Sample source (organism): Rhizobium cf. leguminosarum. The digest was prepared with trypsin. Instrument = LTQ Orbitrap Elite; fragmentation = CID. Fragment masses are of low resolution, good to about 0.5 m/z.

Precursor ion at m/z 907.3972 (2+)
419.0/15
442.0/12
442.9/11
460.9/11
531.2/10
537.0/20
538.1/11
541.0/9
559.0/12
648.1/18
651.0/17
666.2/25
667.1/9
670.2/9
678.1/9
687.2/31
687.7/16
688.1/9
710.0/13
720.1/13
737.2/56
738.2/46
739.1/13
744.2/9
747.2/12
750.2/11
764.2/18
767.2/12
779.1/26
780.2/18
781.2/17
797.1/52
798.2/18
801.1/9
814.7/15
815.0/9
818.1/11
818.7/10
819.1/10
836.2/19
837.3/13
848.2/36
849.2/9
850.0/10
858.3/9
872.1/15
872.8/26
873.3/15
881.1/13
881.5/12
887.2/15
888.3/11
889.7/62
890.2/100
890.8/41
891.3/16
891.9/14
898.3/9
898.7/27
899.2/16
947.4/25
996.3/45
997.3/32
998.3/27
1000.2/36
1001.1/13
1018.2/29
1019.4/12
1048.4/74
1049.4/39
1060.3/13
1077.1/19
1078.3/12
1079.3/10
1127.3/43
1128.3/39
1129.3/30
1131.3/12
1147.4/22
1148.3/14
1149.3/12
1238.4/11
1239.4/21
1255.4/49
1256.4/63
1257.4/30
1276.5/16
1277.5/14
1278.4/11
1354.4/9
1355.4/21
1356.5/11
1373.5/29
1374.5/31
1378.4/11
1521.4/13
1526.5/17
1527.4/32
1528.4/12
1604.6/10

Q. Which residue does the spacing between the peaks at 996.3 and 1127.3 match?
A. The separation is 131.0, consistent with methionine (M) at residue mass 131.0.

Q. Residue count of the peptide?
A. Its length is 15 residues.

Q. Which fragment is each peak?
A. 442.0 [b4-18] | 531.2 [a5] | 537.0 [y4] | 541.0 [b5-18] | 666.2 [y5] | 667.1 [y5 13C] | 670.2 [b6-17] | 687.2 [b6] | 737.2 [y6] | 836.2 [y7] | 837.3 [y7 13C] | 898.3 [prec-18(2+)] | 996.3 [y8] | 997.3 [y8 13C] | 1127.3 [y9] | 1238.4 [y10-17] | 1255.4 [y10] | 1354.4 [y11] | 1526.5 [y13]

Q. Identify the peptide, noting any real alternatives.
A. WTGDVQMC[Carbamidomethyl]VAENEFK
Confidence in the match: near certain, 99%
Lower-ranked matches: none found

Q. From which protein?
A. DUF1036 domain-containing protein (A4A59_019375, A0ACD5F1T5, Rhizobium leguminosarum), residues 104 to 118; it is shared, with other genes numbering 12.

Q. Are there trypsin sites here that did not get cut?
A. No site was missed.